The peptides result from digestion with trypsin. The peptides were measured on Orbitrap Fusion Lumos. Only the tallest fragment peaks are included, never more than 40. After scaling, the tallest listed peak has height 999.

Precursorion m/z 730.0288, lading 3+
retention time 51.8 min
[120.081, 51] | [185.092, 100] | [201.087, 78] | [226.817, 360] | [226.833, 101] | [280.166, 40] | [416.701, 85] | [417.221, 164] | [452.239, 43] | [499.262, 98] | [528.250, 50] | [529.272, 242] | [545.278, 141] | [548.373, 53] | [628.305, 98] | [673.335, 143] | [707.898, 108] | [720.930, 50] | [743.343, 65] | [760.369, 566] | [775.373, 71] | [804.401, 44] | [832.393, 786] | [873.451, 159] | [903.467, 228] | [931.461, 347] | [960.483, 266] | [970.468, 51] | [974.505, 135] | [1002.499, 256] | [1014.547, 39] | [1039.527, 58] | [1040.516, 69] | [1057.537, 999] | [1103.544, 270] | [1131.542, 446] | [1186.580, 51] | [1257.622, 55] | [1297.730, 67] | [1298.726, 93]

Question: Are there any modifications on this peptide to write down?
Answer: No reportable modification.

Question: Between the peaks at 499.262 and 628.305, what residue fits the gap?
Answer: A difference of 129.043 is observed; it matches glutamate (E), residue mass 129.043.

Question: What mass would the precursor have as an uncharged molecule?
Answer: (m/z − 1.00728) × 3 = 2187.065 Da.

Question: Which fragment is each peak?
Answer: y4 417.221, y5 545.278, y6 673.335, y7 760.369, y8 873.451, y9 960.483, y10 1057.537, y10++ 529.272, y11 1186.580, y12 1257.622, b4 499.262, b5 628.305, b6 775.373, b7 832.393, b7++ 416.701, b8 931.461, b9 1002.499, b10 1131.542, y5-NH3 528.250, y7-NH3 743.343, y10-H2O 1039.527, y10-NH3 1040.516, a7 804.401, a8 903.467, a9 974.505, a10 1103.544, int PS 185.092, int AE 201.087, imm. F 120.081

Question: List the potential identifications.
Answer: NRIDEFGVAEPSISQQGANR (99%)

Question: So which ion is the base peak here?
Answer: The ion at m/z 1057.537 is y10, corresponding to the last 10 residues (PSISQQGANR), charge 1+.

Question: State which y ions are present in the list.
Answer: y4, y5, y6, y7, y8, y9, y10, y11 and y12.

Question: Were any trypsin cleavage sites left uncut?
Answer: Uncut after R2; total 1.